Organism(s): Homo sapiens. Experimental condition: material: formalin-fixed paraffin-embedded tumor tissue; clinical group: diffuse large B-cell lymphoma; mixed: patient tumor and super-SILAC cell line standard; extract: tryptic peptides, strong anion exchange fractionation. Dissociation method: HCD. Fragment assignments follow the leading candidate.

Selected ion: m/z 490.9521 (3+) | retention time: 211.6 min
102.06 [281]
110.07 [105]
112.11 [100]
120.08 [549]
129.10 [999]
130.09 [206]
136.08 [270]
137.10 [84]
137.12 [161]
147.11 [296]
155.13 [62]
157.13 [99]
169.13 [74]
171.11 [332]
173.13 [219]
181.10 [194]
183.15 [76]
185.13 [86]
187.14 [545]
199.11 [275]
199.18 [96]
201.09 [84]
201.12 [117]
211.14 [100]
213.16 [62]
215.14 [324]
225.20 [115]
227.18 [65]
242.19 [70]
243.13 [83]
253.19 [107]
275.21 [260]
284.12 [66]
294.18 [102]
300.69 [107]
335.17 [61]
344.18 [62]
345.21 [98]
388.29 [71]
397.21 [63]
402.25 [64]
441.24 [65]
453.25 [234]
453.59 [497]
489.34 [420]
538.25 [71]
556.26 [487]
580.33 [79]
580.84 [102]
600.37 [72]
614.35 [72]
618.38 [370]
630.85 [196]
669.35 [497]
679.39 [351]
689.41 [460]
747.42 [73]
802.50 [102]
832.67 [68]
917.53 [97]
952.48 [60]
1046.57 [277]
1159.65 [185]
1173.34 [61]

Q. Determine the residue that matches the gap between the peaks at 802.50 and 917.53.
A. Gap of 115.03 observed, consistent with residue mass 115.03 for aspartate (D).

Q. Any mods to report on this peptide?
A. None.

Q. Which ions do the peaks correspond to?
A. imm. E at 102.06; y1-H2O at 129.10; y1-NH3 at 130.09; y1 at 147.11; a2 at 183.15; b2 at 211.14; y2 at 275.21; b3-H2O at 294.18; y5-H2O²⁺ at 300.69; int TLE at 344.18; y6²⁺ at 345.21; y3 at 388.29; y12³⁺ at 453.25; y4 at 489.34; int PTLED at 556.26; y10²⁺ at 580.33; y5-H2O at 600.37; y5 at 618.38; y11²⁺ at 630.85; b6 at 669.35; y12²⁺ at 679.39; y6 at 689.41; y7 at 802.50; y8 at 917.53; y9 at 1046.57; y10 at 1159.65

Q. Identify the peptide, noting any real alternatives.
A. IPTLEDLAETLKK (0.99)